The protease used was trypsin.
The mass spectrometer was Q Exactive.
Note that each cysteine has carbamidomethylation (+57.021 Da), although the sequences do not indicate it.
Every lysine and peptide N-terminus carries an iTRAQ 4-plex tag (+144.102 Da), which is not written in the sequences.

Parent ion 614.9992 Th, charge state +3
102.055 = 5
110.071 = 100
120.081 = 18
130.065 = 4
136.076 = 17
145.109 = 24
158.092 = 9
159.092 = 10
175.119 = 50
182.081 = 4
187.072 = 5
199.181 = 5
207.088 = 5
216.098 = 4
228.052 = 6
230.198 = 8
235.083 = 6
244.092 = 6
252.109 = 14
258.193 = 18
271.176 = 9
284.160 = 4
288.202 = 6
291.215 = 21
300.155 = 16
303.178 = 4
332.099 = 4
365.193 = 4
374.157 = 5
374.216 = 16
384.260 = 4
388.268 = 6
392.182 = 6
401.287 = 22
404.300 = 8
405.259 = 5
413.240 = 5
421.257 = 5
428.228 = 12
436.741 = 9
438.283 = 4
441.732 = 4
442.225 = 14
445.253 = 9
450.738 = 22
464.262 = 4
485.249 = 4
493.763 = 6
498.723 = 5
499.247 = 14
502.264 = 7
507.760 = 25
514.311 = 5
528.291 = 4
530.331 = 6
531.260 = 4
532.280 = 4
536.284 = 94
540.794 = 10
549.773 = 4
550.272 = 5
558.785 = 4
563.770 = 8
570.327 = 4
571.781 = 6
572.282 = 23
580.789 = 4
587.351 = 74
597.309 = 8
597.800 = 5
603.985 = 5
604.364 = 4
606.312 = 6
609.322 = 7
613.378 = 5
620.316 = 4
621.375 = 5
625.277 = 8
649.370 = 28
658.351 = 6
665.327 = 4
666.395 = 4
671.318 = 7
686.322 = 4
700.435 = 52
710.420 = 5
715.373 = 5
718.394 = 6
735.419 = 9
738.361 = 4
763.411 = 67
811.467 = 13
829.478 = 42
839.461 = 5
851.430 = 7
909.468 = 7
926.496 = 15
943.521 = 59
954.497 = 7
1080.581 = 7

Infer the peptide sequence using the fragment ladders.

Precursor m/z = 614.9992, charge = 3+, neutral mass = 1841.976 Da.

Here is the y series, read from the C-terminus and starting from water plus a proton (19.018):
y1 175.119: +156.101 = R
y2 288.202: +113.083 = L/I
y3 401.287: +113.085 = L/I
y4 530.331: +129.044 = E
y5 587.351: +57.020 = G
y6 700.435: +113.084 = L/I
y7 829.478: +129.043 = E
y8 943.521: +114.043 = N
y9 1080.581: +137.060 = H
From: last y ion; to: whole peptide (MH+); difference: 762.40 = a stretch that the mass alone does not identify

b ladder as read from the N-terminus, with a proton (1.007) as the base:
b1 258.193: +257.186 = L/I with the terminal +144.10
b2 421.257: +163.064 = Y
b3 536.284: +115.027 = D
b4 649.370: +113.086 = L/I
b5 763.411: +114.041 = N

The peptide assignment is LYDLNHNEIGELIR, for which the calculated mass is 1841.976 Da. The mass differences alone cannot distinguish L from I.

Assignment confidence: confident, 99%
Peak assignments: 110.071: Imm-H | 536.284: b3 | 587.351: y5 | 763.411: b5 | 943.521: y8 | 700.435: y6 | 175.119: y1 | 829.478: y7 | 649.370: b4 | 507.760: b7^2 | 145.109: cleaved tag | 572.282: b8^2 | 401.287: y3 | 450.738: b6^2 | 258.193: b1 | 136.076: Imm-Y | 300.155: internal EIG | 926.496: y8-NH3 | 442.225: b6-NH3^2 | 499.247: b7-NH3^2 | 252.109: internal NH | 811.467: y7-H2O | 540.794: y9^2 | 158.092: y1-NH3 | 735.419: a5 | 271.176: y2-NH3 | 563.770: b8-NH3^2 | 230.198: a1 | 1080.581: y9 | 609.322: precursor-NH3^3 | 288.202: y2 | 530.331: y4 | 244.092: internal NE | 392.182: internal YDL | 621.375: a4 | 102.055: Imm-E | 421.257: b2 | 413.240: internal IGEL | 187.072: internal GE | 216.098: internal NE-CO | 620.316: b9-NH3^2 | 384.260: y3-NH3 | 570.327: y5-NH3 | 441.732: b6-H2O^2 | 365.193: internal LNH | 532.280: y9-NH3^2